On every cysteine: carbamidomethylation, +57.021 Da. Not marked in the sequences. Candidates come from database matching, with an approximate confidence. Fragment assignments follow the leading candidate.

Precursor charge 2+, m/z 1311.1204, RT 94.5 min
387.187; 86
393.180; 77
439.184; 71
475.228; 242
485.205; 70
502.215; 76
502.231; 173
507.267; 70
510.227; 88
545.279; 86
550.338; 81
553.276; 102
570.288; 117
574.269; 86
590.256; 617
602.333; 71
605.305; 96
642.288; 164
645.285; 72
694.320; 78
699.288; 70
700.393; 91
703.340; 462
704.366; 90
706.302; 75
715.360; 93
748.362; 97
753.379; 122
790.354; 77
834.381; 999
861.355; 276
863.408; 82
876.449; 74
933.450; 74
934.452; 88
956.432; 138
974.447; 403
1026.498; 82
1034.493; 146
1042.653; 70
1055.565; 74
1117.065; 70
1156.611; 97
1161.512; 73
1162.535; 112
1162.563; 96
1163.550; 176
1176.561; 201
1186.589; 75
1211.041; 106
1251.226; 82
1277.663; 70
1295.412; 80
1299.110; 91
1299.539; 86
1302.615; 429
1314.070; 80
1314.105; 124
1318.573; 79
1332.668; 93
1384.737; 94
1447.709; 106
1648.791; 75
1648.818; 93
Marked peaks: [(834.381, "y7"), (590.256, "y5"), (703.340, "y6"), (1302.615, "p-NH3^2"), (974.447, "b8"), (861.355, "b7"), (475.228, "y4"), (502.231, "b4"), (1034.493, "y9"), (956.432, "b8-H2O"), (1447.709, "y13"), (1162.563, "y10"), (1332.668, "y12"), (934.452, "y8 isotope"), (387.187, "internal-SDLA"), (933.450, "y8"), (1117.065, "y20^2")]
What it could be: {"WSDLACQISLDAVQTVMIDENGR": "99%"}
Modified residues: only the fixed ones
Chemical formula: C110H177N31O39S2
Calculated mass: 2620.2261 Da
Precursor error: +0.0 ppm
Bond coverage: 13 of 22
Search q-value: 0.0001
Residues the ladder does not order: W1-D3, A5-Q7, S9-L10, A12-V13, E20-R23

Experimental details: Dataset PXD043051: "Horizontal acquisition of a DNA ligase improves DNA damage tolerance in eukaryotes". The sample was obtained from Adineta vaga. Experimental condition: material: whole animal soluble protein extract. enzyme=trypsin. Acquisition instrument: timsTOF Pro.